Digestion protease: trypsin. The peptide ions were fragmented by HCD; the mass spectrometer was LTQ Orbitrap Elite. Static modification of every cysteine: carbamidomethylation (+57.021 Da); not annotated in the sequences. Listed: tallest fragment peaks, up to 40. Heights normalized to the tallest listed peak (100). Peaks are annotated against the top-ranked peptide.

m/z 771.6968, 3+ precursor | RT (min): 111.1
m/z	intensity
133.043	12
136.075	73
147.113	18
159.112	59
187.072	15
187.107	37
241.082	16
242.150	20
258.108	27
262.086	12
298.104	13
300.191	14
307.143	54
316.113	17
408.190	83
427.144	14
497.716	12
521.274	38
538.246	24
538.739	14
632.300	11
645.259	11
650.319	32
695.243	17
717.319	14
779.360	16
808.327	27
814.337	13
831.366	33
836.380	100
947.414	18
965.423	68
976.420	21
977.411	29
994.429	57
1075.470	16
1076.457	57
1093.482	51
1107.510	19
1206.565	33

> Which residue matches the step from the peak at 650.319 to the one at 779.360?
Peak-to-peak difference 129.041; matches glutamate (E), residue mass 129.043.

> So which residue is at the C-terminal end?
K (lysine).

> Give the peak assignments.
147.113 [y1+]; 307.143 [y2+]; 408.190 [y3+]; 521.274 [y4+]; 650.319 [y5+]; 779.360 [y6+]; 836.380 [y7+]; 965.423 [y8+]; 1093.482 [y9+]; 1206.565 [y10+]; 187.107 [b2+]; 300.191 [b3+]; 717.319 [b6+]; 831.366 [b7+]; 994.429 [b8+]; 1107.510 [b9+]; 632.300 [y5-H2O+]; 947.414 [y8-H2O+]; 1075.470 [y9-H2O+]; 1076.457 [y9-NH3+]; 814.337 [b7-NH3+]; 976.420 [b8-H2O+]; 977.411 [b8-NH3+]; 159.112 [a2+]; 187.072 [int(EG)]; 242.150 [int(IQ)]; 258.108 [int(QE)]; 262.086 [int(TC)]; 298.104 [int(EGE-H2O)]; 316.113 [int(EGE)]; 133.043 [immonium C(cam)]; 136.075 [immonium Y]

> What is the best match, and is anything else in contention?
1) SVLCQENYLIQEGEEITCK - 0.99

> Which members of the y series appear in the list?
y1, y2, y3, y4, y5, y6, y7, y8, y9 and y10.

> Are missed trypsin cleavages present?
None present.